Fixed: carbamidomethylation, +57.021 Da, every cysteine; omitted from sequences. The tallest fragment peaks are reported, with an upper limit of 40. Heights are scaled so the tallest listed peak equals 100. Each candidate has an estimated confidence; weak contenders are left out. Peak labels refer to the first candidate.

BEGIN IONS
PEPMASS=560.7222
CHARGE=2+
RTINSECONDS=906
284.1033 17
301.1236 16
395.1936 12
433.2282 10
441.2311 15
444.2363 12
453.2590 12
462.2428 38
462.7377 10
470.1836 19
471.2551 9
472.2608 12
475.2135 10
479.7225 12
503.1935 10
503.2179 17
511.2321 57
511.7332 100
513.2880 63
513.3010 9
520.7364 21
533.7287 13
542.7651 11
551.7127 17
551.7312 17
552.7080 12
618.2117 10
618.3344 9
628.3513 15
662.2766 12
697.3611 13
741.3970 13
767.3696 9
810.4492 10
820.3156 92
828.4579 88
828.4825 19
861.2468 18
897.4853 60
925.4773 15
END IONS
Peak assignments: b2 = 301.1236, y7-H2O++ = 470.1836, b4 = 503.1935, y3 = 503.2179, precursor-H3PO4++ = 511.7332, precursor-H2O++ = 551.7127, b5 = 618.2117, y6 = 820.3156, b6 = 861.2468
Top candidate: YHSDDY(+79.97)IK
Probability: 99%
Modifications: phosphorylation on Y6
Chemical formula: C47H66N11O19P
Calculated monoisotopic mass: 1119.4274 Da
Precursor mass error: +2.2 ppm
Explained intensity: 32%
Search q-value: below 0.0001
Protein: Histone deacetylase 1 (HDAC1, Q13547)
Position in protein: 67-74
Measured neutral mass: 1119.430 Da
Residues whose order the peaks leave open: Y1-H2, S3-D4, I7-K8

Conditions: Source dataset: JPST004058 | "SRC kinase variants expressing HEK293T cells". Taxon: Homo sapiens. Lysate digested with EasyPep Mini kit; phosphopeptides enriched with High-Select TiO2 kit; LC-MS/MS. The sample: strain: HEK293T; material: cell lysate; extract: TiO2 phosphopeptide enrichment. Proteins were digested with trypsin.